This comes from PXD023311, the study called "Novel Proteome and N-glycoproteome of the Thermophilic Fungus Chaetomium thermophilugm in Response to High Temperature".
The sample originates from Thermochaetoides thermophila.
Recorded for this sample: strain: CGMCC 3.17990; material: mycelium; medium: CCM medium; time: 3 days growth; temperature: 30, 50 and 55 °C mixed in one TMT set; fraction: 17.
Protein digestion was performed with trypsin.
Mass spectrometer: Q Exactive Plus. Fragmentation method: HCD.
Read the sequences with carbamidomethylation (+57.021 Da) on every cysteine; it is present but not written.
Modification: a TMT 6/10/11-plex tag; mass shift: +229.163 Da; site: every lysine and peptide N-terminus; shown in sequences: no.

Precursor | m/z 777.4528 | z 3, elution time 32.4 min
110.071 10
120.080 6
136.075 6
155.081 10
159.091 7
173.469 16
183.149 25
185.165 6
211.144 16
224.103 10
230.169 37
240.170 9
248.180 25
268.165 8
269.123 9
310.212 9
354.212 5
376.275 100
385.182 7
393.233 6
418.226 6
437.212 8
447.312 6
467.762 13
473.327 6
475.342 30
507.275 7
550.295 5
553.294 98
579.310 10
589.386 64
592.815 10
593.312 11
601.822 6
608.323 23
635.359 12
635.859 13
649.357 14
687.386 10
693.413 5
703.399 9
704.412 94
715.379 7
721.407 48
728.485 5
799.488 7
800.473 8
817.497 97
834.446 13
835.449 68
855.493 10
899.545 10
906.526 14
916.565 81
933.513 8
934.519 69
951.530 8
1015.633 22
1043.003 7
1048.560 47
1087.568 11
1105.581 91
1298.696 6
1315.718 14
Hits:
* YNTIGGVNGPLVVLDNVK (confidence 99%)
Modified residues: only the fixed ones
Theoretical neutral mass: 2329.3411 Da
Error: -2.0 ppm
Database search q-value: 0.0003
Taxon: Chaetomium thermophilum
Neutral mass: 2329.337 Da
Marked peaks:
  376.275 y1
  817.497 y5
  704.412 y4
  1105.581 b9
  916.565 y6
  934.519 b7
  835.449 b6
  589.386 y3
  721.407 b4
  1048.560 b8
  230.169 intact tag
  475.342 y2
  183.149 int. PL-CO
  608.323 b3
  1015.633 y7
  211.144 int. PL
  1315.718 b11
  906.526 a7
  1087.568 b9-H2O
  155.081 int. GP
  687.386 y4-NH3
  899.545 y6-NH3
  269.123 int. NGP
  703.399 b4-H2O
  310.212 int. PLV
  268.165 int. GPL
  800.473 y5-NH3
  507.275 b2
  799.488 y5-H2O
  1298.696 b11-NH3
  136.075 immonium Y
  393.233 b1
  693.413 a4